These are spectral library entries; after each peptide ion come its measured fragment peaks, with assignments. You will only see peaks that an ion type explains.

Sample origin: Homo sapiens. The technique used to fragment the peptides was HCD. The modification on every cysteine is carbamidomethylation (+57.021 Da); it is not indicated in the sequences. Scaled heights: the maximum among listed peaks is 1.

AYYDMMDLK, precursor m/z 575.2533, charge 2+
mz=136.076 intensity=1.000 annotation=immonium Y;
mz=207.114 intensity=0.771 annotation=a2;
mz=915.398 intensity=0.274 annotation=y7;
mz=260.198 intensity=0.186 annotation=y2;
mz=752.334 intensity=0.183 annotation=y6;
mz=637.308 intensity=0.171 annotation=y5;
mz=235.109 intensity=0.121 annotation=b2;
mz=378.116 intensity=0.097 annotation=DMM internal;
mz=375.225 intensity=0.073 annotation=y3;
mz=129.103 intensity=0.062 annotation=y1-H2O;
mz=147.113 intensity=0.059 annotation=y1;
mz=506.268 intensity=0.057 annotation=y4;
mz=493.143 intensity=0.056 annotation=DMMD internal;
mz=247.075 intensity=0.054 annotation=DM internal;
mz=279.098 intensity=0.051 annotation=YD internal;
mz=410.138 intensity=0.046 annotation=YDM internal;
mz=242.188 intensity=0.030 annotation=y2-H2O;
mz=130.087 intensity=0.028 annotation=y1-NH3;
mz=219.081 intensity=0.028 annotation=DM-CO internal;
mz=251.104 intensity=0.023 annotation=YD-CO internal;
mz=360.159 intensity=0.019 annotation=MDL internal;
mz=263.088 intensity=0.016 annotation=MM internal;
mz=491.202 intensity=0.011 annotation=MMDL internal;
mz=541.178 intensity=0.010 annotation=YDMM internal
How sure: 99%

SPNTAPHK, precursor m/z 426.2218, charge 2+
mz=382.706 intensity=1.000 annotation=y7(2+);
mz=667.352 intensity=0.957 annotation=y6;
mz=381.224 intensity=0.777 annotation=y3;
mz=157.097 intensity=0.672 annotation=a2;
mz=553.310 intensity=0.503 annotation=y5;
mz=235.119 intensity=0.370 annotation=PH internal;
mz=373.701 intensity=0.341 annotation=y7-H2O(2+);
mz=185.092 intensity=0.321 annotation=b2;
mz=374.194 intensity=0.303 annotation=y7-NH3(2+);
mz=650.326 intensity=0.285 annotation=y6-NH3;
mz=452.260 intensity=0.273 annotation=y4;
mz=649.341 intensity=0.256 annotation=y6-H2O;
mz=147.113 intensity=0.223 annotation=y1;
mz=363.214 intensity=0.221 annotation=y3-H2O;
mz=284.171 intensity=0.210 annotation=y2;
mz=212.103 intensity=0.206 annotation=PN internal;
mz=129.102 intensity=0.170 annotation=y1-H2O;
mz=417.217 intensity=0.154 annotation=parent-H2O(2+);
mz=110.071 intensity=0.143 annotation=immonium H;
mz=266.161 intensity=0.123 annotation=y2-H2O;
mz=130.086 intensity=0.118 annotation=y1-NH3;
mz=535.297 intensity=0.114 annotation=y5-H2O;
mz=334.180 intensity=0.099 annotation=y6(2+);
mz=325.173 intensity=0.093 annotation=y6-H2O(2+);
mz=207.124 intensity=0.093 annotation=PH-CO internal;
mz=281.124 intensity=0.086 annotation=b3-H2O;
mz=453.210 intensity=0.085 annotation=b5-H2O;
mz=417.708 intensity=0.080 annotation=parent-NH3(2+);
mz=382.172 intensity=0.077 annotation=b4-H2O;
mz=705.332 intensity=0.074 annotation=b7;
mz=184.108 intensity=0.073 annotation=PN-CO internal;
mz=313.149 intensity=0.073 annotation=PNT internal;
mz=216.097 intensity=0.071 annotation=NT internal;
mz=764.408 intensity=0.070 annotation=y7
How sure: 99%

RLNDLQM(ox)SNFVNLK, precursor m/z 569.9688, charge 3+
mz=499.264 intensity=1.000 annotation=b4;
mz=740.402 intensity=0.415 annotation=b6;
mz=612.348 intensity=0.321 annotation=b5;
mz=374.241 intensity=0.237 annotation=y3;
mz=129.103 intensity=0.205 annotation=y1-H2O;
mz=620.377 intensity=0.100 annotation=y5;
mz=147.113 intensity=0.084 annotation=y1;
mz=712.412 intensity=0.079 annotation=a6;
mz=120.081 intensity=0.077 annotation=immonium F;
mz=473.312 intensity=0.076 annotation=y4;
mz=734.419 intensity=0.074 annotation=y6;
mz=260.198 intensity=0.062 annotation=y2;
mz=130.087 intensity=0.054 annotation=y1-NH3
How sure: 99%

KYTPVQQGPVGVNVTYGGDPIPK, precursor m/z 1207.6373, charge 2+
mz=244.166 intensity=1.000 annotation=y2;
mz=454.302 intensity=0.253 annotation=y4;
mz=129.102 intensity=0.173 annotation=y1-H2O;
mz=226.155 intensity=0.143 annotation=y2-H2O;
mz=147.113 intensity=0.125 annotation=y1;
mz=325.187 intensity=0.104 annotation=PVQ internal;
mz=183.149 intensity=0.095 annotation=PI-CO internal;
mz=393.214 intensity=0.085 annotation=b3;
mz=136.076 intensity=0.079 annotation=immonium Y;
mz=453.246 intensity=0.069 annotation=PVQQ internal;
mz=169.134 intensity=0.063 annotation=PV-CO internal;
mz=683.373 intensity=0.056 annotation=y7;
mz=393.140 intensity=0.055 annotation=YGGD internal;
mz=845.454 intensity=0.055 annotation=b7;
mz=846.441 intensity=0.046 annotation=y8;
mz=947.483 intensity=0.045 annotation=y9;
mz=292.166 intensity=0.043 annotation=b2;
mz=197.129 intensity=0.042 annotation=PV internal;
mz=130.086 intensity=0.040 annotation=y1-NH3;
mz=1160.595 intensity=0.039 annotation=y11;
mz=426.235 intensity=0.038 annotation=TPVQ internal;
mz=257.124 intensity=0.038 annotation=QQ internal;
mz=1098.596 intensity=0.037 annotation=b10;
mz=510.268 intensity=0.037 annotation=PVQQG internal;
mz=717.395 intensity=0.034 annotation=b6;
mz=589.335 intensity=0.033 annotation=b5;
mz=902.475 intensity=0.029 annotation=b8;
mz=265.119 intensity=0.028 annotation=YT internal;
mz=298.176 intensity=0.028 annotation=TPV internal;
mz=278.113 intensity=0.027 annotation=YGG internal;
mz=211.144 intensity=0.026 annotation=PI internal;
mz=1254.684 intensity=0.026 annotation=b12
How sure: 99%